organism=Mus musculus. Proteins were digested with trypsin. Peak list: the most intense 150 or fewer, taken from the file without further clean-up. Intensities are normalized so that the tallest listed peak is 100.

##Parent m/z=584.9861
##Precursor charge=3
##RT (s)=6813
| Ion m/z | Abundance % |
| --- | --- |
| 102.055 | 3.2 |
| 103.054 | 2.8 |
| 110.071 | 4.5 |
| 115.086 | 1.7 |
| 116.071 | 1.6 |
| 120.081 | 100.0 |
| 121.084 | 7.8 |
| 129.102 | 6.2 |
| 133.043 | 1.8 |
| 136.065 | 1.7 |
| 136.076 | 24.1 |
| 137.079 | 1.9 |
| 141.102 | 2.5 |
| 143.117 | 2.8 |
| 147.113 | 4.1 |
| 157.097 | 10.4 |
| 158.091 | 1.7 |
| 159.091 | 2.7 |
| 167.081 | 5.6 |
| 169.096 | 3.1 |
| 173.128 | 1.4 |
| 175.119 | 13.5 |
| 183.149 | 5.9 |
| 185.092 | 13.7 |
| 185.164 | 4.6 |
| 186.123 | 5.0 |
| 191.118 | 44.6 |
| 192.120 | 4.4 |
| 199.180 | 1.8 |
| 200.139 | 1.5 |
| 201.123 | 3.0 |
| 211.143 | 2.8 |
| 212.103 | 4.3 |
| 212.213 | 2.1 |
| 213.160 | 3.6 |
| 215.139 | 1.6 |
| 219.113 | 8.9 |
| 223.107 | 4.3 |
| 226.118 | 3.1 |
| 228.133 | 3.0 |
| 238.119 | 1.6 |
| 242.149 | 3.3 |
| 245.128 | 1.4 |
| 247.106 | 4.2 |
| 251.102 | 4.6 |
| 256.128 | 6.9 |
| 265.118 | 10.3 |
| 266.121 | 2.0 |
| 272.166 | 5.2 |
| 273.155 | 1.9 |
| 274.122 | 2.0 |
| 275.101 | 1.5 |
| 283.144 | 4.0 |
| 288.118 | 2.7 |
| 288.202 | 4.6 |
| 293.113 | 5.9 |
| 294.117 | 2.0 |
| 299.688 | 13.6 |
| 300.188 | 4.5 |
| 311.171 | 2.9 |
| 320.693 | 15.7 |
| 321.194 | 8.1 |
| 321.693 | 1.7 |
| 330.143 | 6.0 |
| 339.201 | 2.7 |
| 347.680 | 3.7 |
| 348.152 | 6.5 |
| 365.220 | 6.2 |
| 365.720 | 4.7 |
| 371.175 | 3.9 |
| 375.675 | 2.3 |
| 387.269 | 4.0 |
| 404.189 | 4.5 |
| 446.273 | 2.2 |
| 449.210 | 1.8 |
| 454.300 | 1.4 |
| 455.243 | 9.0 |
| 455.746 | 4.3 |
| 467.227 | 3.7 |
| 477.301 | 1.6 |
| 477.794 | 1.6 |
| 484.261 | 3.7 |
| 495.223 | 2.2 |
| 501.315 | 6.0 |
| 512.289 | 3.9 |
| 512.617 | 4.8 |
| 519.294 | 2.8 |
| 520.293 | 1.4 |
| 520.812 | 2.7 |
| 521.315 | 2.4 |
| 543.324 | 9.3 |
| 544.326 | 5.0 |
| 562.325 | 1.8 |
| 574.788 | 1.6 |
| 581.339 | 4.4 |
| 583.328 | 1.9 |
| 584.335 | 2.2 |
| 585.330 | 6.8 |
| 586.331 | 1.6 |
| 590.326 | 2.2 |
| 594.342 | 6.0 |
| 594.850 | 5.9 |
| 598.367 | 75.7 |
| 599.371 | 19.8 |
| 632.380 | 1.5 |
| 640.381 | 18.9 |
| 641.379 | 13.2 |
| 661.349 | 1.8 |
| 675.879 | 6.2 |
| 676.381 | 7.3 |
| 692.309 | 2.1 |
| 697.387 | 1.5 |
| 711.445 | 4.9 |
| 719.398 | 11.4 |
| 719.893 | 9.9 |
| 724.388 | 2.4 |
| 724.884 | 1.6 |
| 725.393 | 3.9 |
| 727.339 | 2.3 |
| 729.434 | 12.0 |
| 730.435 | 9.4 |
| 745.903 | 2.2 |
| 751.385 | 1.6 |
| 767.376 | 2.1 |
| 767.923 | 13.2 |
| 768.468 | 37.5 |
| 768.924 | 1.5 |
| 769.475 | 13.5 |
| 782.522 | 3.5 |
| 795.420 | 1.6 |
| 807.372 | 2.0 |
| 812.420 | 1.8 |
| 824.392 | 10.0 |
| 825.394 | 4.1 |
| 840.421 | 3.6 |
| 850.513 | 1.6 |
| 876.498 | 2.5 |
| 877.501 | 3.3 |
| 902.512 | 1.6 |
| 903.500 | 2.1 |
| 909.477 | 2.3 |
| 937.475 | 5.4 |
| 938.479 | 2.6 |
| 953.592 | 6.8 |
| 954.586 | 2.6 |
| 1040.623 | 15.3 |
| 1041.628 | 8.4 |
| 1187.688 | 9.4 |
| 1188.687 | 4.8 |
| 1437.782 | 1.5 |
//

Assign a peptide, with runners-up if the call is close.
AFPSYFSK[Carbamidomethyl]GIPNVLR
Certainty: 90%
Other contenders: -

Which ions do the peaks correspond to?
{"120.081": "F immonium", "121.084": "F immonium 13C", "136.076": "Y immonium", "137.079": "Y immonium 13C", "157.097": "int. PS-CO", "158.091": "y1-NH3", "167.081": "int. PS-H2O", "175.119": "y1", "183.149": "int. IP-CO", "185.092": "int. PS", "185.164": "int. VL-CO", "191.118": "a2", "192.120": "a2 13C", "211.143": "int. IP", "212.103": "int. PN", "213.160": "int. VL", "219.113": "b2", "223.107": "int. SY-CO", "245.128": "int. FP", "251.102": "int. SY", "273.155": "int. SK[Carbamidomethyl]", "288.202": "y2", "299.688": "y5++", "300.188": "y5++ 13C", "311.171": "int. PNV", "330.143": "int. PSY-H2O", "348.152": "int. PSY", "387.269": "y3", "477.301": "y8++", "495.223": "int. FPSY", "501.315": "y4", "520.812": "y9++", "521.315": "y9++ 13C", "581.339": "y5-NH3", "594.342": "y10++", "598.367": "y5", "599.371": "y5 13C", "675.879": "y11++", "676.381": "y11++ 13C", "711.445": "y6", "719.398": "y12++", "719.893": "y12++ 13C", "767.376": "int. PSYFSK[Carbamidomethyl]", "767.923": "y13++", "768.468": "y7", "769.475": "y7 13C", "953.592": "y8", "1040.623": "y9", "1041.628": "y9 13C", "1187.688": "y10", "1188.687": "y10 13C", "1437.782": "y12"}